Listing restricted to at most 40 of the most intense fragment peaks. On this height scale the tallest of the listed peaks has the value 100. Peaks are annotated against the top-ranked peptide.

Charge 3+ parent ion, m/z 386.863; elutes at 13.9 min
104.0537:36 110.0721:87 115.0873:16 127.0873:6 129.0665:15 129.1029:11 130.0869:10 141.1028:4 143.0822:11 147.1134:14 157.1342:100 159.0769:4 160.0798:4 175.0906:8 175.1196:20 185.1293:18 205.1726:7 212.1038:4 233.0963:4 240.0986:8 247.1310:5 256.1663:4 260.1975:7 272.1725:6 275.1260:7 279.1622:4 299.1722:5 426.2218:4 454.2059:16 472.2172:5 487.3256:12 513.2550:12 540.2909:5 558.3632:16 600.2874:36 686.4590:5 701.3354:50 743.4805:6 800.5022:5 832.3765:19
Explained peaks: 104.0537 imm M | 110.0721 imm H | 115.0873 internal-AA-CO | 143.0822 internal-AA | 157.1342 a2+ | 175.1196 y1+ | 185.1293 b2+ | 233.0963 internal-MT | 256.1663 b3+ | 426.2218 y3+ | 513.2550 y4+ | 600.2874 y5+ | 701.3354 y6+ | 832.3765 y7+
Assignment: AIAAMTSSNHR
Estimated confidence: 0.99
Source protein: Zinc finger and BTB domain-containing protein 38 (ZBTB38, Q8NAP3); Protein positions: 732-742; Organism: Homo sapiens; Observed mass: 1157.567 Da; Residues whose order the peaks leave open: A1-I2, N9-H10

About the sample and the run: The sample analysed here came from Homo sapiens. Deep site-specific mapping of SUMO2/3 acceptor lysines in human U2OS cells using a lysine-deficient (K0) SUMO enrichment strategy, with analysis of co-modification by phosphorylation and other PTMs. Replicate preparations in several series were analysed both unfractionated and as peptide fractions. Fragmentation: HCD.